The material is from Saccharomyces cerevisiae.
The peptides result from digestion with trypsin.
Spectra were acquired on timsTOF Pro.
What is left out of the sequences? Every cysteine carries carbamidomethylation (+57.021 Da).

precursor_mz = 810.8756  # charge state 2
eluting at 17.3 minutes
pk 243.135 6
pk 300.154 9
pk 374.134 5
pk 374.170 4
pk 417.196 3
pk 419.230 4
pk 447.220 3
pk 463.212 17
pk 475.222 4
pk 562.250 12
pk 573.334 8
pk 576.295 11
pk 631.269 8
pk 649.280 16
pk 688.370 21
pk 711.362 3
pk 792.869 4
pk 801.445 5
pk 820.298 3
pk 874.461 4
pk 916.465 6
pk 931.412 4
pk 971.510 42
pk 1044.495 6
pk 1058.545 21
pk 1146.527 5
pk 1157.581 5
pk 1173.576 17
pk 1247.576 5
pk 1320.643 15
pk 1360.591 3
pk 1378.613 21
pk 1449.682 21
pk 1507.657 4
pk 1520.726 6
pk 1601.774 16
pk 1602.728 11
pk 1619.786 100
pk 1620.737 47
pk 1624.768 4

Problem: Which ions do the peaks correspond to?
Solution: {"b2": 243.135, "b3": 374.170, "b4": 475.222, "y5": 573.334, "y6": 688.370, "y7": 801.445, "b7": 820.298, "y8": 916.465, "y10": 1146.527, "y11": 1247.576, "y12-H2O": 1360.591, "y12": 1378.613, "y13": 1507.657, "prec": 1620.737}

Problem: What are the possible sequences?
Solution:
1. LEMTDDDLDGELVR - 99%

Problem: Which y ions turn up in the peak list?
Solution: y5, y6, y7, y8, y10, y11, y12 and y13.

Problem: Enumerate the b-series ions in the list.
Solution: b2, b3, b4 and b7.

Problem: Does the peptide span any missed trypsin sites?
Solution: No.

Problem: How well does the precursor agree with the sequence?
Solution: Referenced to the computed m/z of 810.8747, the error is +1.1 ppm.